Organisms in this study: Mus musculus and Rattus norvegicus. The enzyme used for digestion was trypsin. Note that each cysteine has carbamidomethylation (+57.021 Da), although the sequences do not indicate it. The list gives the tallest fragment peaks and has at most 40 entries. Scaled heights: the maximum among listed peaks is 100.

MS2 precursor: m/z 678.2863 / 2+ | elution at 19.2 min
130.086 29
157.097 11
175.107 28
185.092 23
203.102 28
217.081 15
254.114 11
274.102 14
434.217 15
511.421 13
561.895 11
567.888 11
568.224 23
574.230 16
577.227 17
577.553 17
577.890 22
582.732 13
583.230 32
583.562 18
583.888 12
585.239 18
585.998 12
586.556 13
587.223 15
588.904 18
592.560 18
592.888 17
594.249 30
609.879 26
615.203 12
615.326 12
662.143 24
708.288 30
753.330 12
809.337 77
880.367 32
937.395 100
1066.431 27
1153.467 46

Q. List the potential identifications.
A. TTSEGATNCVCR, high, 99%

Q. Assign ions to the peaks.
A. 434.217 (y3) | 594.249 (y4) | 708.288 (y5) | 809.337 (y6) | 880.367 (y7) | 937.395 (y8) | 1066.431 (y9) | 1153.467 (y10) | 203.102 (b2) | 185.092 (b2-H2O) | 175.107 (a2) | 217.081 (internal SE) | 274.102 (internal SEG)

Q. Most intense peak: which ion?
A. Peak at m/z 937.395, assigned y8: the last 8 residues (GATNCVCR), charge 1+.

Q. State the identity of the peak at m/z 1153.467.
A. That's y10 at m/z 1153.467, in other words the last 10 residues (SEGATNCVCR), charge 1+.

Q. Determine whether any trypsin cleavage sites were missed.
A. None present.

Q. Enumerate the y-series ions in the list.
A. y3, y4, y5, y6, y7, y8, y9 and y10.